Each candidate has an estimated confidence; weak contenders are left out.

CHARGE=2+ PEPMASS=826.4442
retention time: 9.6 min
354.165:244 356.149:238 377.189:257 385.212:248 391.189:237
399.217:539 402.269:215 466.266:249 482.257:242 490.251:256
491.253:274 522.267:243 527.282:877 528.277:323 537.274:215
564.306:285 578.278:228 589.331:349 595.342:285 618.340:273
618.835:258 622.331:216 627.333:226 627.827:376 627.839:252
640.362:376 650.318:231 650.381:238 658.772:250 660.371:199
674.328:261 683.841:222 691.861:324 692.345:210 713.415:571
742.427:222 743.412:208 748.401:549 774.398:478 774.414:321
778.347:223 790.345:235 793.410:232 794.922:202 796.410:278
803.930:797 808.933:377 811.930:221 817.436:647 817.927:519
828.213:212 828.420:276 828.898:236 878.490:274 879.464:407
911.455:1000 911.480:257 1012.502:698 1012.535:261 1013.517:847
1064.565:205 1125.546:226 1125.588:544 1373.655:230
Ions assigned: 391.19 is y3, 399.22 is b3, 527.28 is b4, 589.33 is y5, 618.34 is y11-H2O(2+), 622.33 is b11-H2O(2+), 627.33 is y11(2+), 627.84 is y11(2+) M+1, 640.36 is b5, 660.37 is y6, 691.86 is y12(2+), 748.40 is y13(2+), 774.41 is y7, 817.44 is prec-H2O(2+), 817.93 is prec-NH3(2+), 878.49 is b7, 911.48 is y8, 1012.50 is y9, 1125.59 is y10
Sequences that fit:
- (+57.02)-VLEQLTHNAVVESR [90%]
PTMs: carbamidomethylation on the N-terminus; Formula: C70H118N22O24; Protein: Intraflagellar transport protein 122 homolog (Ift122, Q6NWV3); Species: Mus musculus; Observed mass: 1650.874 Da

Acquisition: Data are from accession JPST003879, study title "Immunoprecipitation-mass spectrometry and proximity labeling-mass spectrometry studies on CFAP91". The sample derives from Mus musculus. The sample: method: nanoLC-MS/MS, timsTOF Pro. Digestion protease: trypsin.